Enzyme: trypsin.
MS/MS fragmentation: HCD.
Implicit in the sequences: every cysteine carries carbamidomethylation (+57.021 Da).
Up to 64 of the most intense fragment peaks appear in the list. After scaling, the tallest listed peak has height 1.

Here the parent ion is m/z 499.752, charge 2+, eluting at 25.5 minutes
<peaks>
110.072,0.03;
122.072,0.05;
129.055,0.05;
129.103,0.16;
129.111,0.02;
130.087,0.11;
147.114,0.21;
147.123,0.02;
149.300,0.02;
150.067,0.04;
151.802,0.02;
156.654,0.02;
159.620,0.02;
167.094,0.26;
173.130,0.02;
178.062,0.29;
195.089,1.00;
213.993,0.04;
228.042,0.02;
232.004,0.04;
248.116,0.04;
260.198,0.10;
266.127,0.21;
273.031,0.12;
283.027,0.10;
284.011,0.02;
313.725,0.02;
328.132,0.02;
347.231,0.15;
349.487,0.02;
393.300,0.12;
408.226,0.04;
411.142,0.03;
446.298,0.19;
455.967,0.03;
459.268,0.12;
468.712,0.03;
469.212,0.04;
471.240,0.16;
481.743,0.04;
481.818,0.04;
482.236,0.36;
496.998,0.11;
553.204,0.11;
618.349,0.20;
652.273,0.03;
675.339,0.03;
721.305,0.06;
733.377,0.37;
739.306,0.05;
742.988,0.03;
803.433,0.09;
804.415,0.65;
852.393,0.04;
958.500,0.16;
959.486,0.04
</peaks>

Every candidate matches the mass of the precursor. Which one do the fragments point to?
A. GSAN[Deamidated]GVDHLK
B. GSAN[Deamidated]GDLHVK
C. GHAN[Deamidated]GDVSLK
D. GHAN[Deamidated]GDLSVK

Best fit: C

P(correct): 0.99
Labelled peaks:
110.072 → immonium H
129.103 → y1-H2O
130.087 → y1-NH3
147.114 → y1
167.094 → a2
195.089 → b2
248.116 → b3-H2O
260.198 → y2
266.127 → b3
347.231 → y3
446.298 → y4
471.240 → y9^2
553.204 → b6
618.349 → y6
652.273 → b7
733.377 → y7
739.306 → b8
804.415 → y8
852.393 → b9